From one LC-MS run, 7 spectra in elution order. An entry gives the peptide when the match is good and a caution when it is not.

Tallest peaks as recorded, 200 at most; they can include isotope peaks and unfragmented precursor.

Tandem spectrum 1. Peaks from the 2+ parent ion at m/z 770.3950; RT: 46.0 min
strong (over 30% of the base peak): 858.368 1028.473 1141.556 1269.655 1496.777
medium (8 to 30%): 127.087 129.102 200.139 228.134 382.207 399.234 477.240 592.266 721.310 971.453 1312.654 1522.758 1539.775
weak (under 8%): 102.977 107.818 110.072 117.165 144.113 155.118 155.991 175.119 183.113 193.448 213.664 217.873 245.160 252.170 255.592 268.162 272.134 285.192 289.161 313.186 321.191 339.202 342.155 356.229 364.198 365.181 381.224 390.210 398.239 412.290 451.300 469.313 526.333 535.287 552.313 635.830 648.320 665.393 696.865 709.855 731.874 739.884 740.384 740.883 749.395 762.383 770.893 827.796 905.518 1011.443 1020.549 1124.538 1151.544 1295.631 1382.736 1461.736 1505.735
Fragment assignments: 175.119 y1 +R, 289.161 y2 +N, 390.210 y3 +T, 477.240 y4 +S, 592.266 y5 +D, 721.310 y6 +E, 858.368 y7 +H, 971.453 y8 +I, 1028.473 y9 +G, 1141.556 y10 +L, 228.134 b2 +NL, 398.239 b3 +K[Acetyl], 272.134 y2-NH3, 1011.443 y9-NH3, 1124.538 y10-NH3, 200.139 a2, 110.072 immonium H
Candidates, best first:
* NLK[Acetyl]LGIHEDSTNR picked at isotope +1 98%

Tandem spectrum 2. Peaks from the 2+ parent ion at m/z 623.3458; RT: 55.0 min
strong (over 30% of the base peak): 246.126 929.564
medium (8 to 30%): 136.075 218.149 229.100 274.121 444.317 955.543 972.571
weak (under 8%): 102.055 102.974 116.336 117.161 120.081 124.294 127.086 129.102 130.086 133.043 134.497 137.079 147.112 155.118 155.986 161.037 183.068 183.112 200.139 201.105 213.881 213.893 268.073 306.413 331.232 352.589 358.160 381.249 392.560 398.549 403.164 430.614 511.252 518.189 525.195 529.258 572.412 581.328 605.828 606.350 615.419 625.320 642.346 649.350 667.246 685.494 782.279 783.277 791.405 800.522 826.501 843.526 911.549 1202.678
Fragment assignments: 147.112 y1 +K, 218.149 y2 +A, 331.232 y3 +L, 444.317 y4 +L, 615.419 y5 +K[Carbamyl], 843.526 y7 +DL, 972.571 y8 +E, 274.121 b2 +C[Carbamidomethyl]I, 403.164 b3 +E, 518.189 b4 +D, 129.102 y1-H2O, 130.086 y1-NH3, 200.139 y2-H2O, 826.501 y7-NH3, 955.543 y8-NH3, 133.043 a1, 246.126 a2, 358.160 internal IED, 529.258 internal EDLK[Carbamyl], 102.055 immonium E
Candidates, best first:
* C[Carbamidomethyl]IEDLK[Carbamyl]LLAK 90%

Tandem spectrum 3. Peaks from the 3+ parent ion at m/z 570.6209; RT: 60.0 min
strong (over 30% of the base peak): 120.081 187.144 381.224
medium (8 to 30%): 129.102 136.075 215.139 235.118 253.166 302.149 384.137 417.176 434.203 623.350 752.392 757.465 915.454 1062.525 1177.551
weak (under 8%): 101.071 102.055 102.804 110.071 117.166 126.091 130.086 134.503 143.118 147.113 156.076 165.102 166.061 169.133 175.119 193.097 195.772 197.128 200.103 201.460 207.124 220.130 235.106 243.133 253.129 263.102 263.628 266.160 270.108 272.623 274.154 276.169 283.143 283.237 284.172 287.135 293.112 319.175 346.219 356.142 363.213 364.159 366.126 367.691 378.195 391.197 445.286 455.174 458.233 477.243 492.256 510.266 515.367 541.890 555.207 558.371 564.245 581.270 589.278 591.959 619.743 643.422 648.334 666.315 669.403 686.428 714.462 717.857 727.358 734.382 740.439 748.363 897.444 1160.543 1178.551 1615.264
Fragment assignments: 147.113 y1 +K, 284.172 y2 +H, 381.224 y3 +P, 510.266 y4 +E, 623.350 y5 +L, 752.392 y6 +E, 915.454 y7 +Y, 458.233 y7^2, 1062.525 y8 +F, 1177.551 y9 +D, 589.278 y9^2, 215.139 b2 +TI, 129.102 y1-H2O, 130.086 y1-NH3, 266.160 y2-H2O, 363.213 y3-H2O, 492.256 y4-H2O, 734.382 y6-H2O, 367.691 y6-H2O^2, 897.444 y7-H2O, 197.128 b2-H2O, 187.144 a2, 207.124 internal PH-CO, 235.106 internal DF-CO, 235.118 internal PH, 243.133 internal EL, 263.102 internal DF, 293.112 internal YE, 364.159 internal EPH, 477.243 internal LEPH, 555.207 internal DFYE, 102.055 immonium E, 110.071 immonium H, 120.081 immonium F, 126.091 immonium K(ac)-NH3, 136.075 immonium Y, 143.118 immonium K(ac), 1178.551 y9 iso1
Candidates, best first:
* TIFK[Acetyl]DFYELEPHK picked at isotope +1 99%

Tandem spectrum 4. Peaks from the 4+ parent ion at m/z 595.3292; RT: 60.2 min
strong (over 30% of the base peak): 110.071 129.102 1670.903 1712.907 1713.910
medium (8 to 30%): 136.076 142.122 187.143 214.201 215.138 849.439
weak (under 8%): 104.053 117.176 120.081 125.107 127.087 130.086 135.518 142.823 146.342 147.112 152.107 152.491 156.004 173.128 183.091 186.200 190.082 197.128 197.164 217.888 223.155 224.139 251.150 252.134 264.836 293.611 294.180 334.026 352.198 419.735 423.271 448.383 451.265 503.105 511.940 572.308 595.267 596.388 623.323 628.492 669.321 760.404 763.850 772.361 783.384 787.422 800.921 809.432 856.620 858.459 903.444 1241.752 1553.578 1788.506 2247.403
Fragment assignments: -
Candidates, best first: no confident match

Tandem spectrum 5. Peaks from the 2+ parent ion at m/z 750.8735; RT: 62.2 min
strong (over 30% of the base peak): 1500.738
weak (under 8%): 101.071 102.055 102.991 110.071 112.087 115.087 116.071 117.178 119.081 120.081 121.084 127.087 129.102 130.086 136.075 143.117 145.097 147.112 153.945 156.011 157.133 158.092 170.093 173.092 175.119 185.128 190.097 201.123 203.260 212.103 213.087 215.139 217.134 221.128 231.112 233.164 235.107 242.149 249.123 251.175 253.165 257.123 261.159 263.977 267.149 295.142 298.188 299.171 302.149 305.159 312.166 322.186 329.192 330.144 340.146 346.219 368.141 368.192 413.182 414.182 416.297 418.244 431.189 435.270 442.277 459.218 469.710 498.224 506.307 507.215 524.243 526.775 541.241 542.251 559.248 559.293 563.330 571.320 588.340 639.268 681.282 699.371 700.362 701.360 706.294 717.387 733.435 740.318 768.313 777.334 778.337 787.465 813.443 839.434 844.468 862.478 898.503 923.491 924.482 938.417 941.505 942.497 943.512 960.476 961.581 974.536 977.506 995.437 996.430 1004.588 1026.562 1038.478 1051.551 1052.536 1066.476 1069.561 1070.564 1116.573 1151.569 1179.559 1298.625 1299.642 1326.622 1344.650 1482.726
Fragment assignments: 175.119 y1 +R, 813.443 y6, 941.505 y7 +Q, 559.248 b5, 158.092 y1-NH3, 924.482 y7-NH3, 541.241 b5-H2O, 102.055 a1, 101.071 immonium Q, 112.087 immonium R-NH3
Candidates, best first:
* ERGESQRQAPWR picked at isotope +1 45%

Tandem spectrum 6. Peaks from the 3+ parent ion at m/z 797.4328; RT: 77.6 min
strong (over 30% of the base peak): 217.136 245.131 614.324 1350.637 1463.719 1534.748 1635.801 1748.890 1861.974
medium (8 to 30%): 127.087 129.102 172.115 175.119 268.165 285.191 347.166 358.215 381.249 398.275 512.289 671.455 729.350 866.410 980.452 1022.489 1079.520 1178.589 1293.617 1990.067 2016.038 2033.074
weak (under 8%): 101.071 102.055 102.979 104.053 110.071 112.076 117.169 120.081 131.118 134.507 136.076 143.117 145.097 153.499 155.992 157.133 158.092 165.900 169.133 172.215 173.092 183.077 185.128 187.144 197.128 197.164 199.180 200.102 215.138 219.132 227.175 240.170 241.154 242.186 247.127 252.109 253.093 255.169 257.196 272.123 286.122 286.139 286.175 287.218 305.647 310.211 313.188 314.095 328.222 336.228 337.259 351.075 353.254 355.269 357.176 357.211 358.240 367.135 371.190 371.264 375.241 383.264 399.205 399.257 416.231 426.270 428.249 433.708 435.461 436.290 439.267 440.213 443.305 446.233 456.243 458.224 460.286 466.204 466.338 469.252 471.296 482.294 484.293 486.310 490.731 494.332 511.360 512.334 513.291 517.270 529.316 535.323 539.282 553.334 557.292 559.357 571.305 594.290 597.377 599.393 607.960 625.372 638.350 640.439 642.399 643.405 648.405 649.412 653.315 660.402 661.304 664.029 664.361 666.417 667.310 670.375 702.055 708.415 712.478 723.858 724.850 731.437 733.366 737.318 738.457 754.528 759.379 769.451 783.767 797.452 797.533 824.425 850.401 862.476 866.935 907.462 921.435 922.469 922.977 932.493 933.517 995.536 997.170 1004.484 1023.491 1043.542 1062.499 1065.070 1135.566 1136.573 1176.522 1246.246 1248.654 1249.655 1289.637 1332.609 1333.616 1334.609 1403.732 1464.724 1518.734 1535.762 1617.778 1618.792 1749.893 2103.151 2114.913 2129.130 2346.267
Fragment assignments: 175.119 y1 +R, 347.166 y3 +GD, 446.233 y4 +V, 517.270 y5 +A, 614.324 y6 +P, 729.350 y7 +D, 866.410 y8 +H, 433.708 y8^2, 980.452 y9 +N, 490.731 y9^2, 1079.520 y10 +V, 1178.589 y11 +V, 1293.617 y12 +D, 1350.637 y13 +G, 1463.719 y14 +I, 1534.748 y15 +A, 1635.801 y16 +T, 1748.890 y17 +I, 1861.974 y18 +L, 245.131 b2 +MI, 358.215 b3 +I, 158.092 y1-NH3, 1062.499 y10-NH3, 667.310 y13-NH3^2, 922.977 y18-NH3^2, 217.136 a2, 145.097 internal TA-CO, 157.133 internal AI-CO, 173.092 internal TA, 185.128 internal AI, 187.144 internal IT-CO, 197.128 internal IT-H2O, 199.180 internal II-CO, 215.138 internal IT, 227.175 internal II, 252.109 internal NH, 253.093 internal HD, 268.165 internal PAV, 272.123 internal GDV, 286.139 internal IGD, 286.175 internal ITA, 310.211 internal LIT-H2O, 313.188 internal VVN, 328.222 internal LIT, 357.176 internal AIGD, 367.135 internal NHD, 371.190 internal GDVV, 399.257 internal LITA, 440.213 internal PAVGD, 466.204 internal VNHD, 104.053 immonium M, 110.071 immonium H, 143.117 immonium K(ac), 1464.724 y14 iso1, 1535.762 y15 iso1, 1749.893 y17 iso1
Candidates, best first:
* MIIK[Acetyl]LITAIGDVVNHDPAVGDR picked at isotope +1 99%

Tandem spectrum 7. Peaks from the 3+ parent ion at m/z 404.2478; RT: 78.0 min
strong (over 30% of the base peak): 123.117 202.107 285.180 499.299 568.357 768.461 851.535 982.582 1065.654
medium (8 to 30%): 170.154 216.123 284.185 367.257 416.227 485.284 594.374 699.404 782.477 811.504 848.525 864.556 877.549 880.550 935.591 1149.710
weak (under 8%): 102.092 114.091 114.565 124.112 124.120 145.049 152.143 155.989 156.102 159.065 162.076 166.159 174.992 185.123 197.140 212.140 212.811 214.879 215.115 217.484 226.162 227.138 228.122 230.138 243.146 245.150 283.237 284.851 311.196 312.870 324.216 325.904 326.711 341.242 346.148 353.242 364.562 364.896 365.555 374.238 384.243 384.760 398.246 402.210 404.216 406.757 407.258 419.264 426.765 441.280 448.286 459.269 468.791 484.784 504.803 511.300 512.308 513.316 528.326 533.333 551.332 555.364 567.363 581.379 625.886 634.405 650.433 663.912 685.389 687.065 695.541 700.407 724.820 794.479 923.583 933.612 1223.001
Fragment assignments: -
Candidates, best first: none found

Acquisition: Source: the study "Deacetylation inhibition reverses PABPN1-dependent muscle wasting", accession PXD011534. organism=Mus musculus. Muscle protein reduced (DTT), alkylated (IAA), trypsin-digested; acetyl-lysine peptides enriched with PTMScan immunoaffinity beads, C18 cleanup; one-hour gradient on Q Exactive HF, technical duplicates. Conditions of this sample: genotype: PABPN1 knockdown (shRNA); extract: acetyl-lysine peptide enrichment. The protease used was trypsin.